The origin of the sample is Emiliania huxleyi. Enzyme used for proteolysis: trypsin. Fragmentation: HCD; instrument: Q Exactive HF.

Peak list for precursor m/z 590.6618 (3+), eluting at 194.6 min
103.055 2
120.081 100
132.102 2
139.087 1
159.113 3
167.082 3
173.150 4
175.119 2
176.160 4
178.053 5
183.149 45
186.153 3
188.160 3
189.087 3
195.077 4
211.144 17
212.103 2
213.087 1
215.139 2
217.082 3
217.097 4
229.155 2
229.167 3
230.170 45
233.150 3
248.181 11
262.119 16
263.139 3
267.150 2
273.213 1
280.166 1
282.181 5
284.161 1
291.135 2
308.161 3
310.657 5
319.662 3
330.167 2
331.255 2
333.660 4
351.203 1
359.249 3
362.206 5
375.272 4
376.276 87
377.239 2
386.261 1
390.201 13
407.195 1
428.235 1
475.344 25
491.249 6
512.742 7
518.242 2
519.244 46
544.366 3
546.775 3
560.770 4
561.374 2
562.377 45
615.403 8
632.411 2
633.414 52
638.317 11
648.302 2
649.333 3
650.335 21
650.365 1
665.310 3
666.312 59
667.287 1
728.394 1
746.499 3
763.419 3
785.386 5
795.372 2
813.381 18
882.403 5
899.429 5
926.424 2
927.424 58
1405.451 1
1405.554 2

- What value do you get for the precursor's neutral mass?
  Result 1768.964 Da; calc: (m/z − 1.00728) × 3.

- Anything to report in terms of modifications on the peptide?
  Yes, it has a TMT 6/10/11-plex tag on the N-terminus, carbamidomethylation on C1 and a TMT 6/10/11-plex tag on K11.

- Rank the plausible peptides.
  [+229.1629]-C[+57.0215]EFFNPLASVK[+229.1629] [near certain, 99%]

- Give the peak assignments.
  120.081 imm(F), 376.276 y1, 666.312 b3, 927.424 b5, 633.414 y4, 519.244 b2, 562.377 y3, 230.170 tag ion, 183.149 int PL-CO, 475.344 y2, 813.381 b4, 211.144 int PL, 262.119 int FN, 390.201 b1, 638.317 a3, 615.403 y4-H2O, 491.249 a2, 282.181 int PLA, 785.386 a4, 899.429 a5, 362.206 a1, 746.499 y5, 544.366 y3-H2O, 359.249 y1-NH3, 648.302 b3-H2O, 795.372 b4-H2O, 212.103 int NP

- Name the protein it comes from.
  Tryptophan synthase beta chain-like PALP domain-containing protein (EHUX00137_LOCUS17614, A0A7S3SB86), residues 74 to 84; it is shared, with other genes numbering 1.

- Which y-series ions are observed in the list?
  y1, y2, y3, y4 and y5.

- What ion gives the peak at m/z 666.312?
  For m/z 666.312, the assignment is b3: the first 3 residues (CEF), charge 1+.

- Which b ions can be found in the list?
  b1, b2, b3, b4 and b5.